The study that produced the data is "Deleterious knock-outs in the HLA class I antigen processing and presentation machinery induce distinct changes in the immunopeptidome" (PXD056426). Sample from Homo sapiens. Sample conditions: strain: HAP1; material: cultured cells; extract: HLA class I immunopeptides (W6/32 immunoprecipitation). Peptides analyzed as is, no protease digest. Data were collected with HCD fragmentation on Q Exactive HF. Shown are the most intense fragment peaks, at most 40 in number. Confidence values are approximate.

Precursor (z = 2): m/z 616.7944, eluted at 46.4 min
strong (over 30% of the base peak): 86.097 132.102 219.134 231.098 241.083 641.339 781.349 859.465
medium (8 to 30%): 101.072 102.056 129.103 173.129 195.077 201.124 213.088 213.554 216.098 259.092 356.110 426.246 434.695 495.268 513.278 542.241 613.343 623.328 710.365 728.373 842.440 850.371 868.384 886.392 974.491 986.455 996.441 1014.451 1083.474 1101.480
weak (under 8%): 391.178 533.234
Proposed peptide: EEDPRTASQSL
How sure: confident
Precursor mass error: +5.0 ppm; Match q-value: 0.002; Measured neutral mass: 1231.574 Da
Matched peaks:
  132.102 y1
  219.134 y2
  859.465 y8
  974.491 y9
  259.092 b2
  886.392 b8
  1014.451 b9
  1101.480 b10
  201.124 y2-H2O
  842.440 y8-NH3
  241.083 b2-H2O
  356.110 b3-H2O
  781.349 b7-H2O
  391.178 b7-H2O(2+)
  868.384 b8-H2O
  434.695 b8-H2O(2+)
  996.441 b9-H2O
  1083.474 b10-H2O
  542.241 b10-H2O(2+)
  102.056 a1
  231.098 a2
  986.455 a9
  213.088 internal-DP
  216.098 internal-SQ
  426.246 internal-PRTA
  513.278 internal-PRTAS
  641.339 internal-PRTASQ
  86.097 imm. L/I
  101.072 imm. Q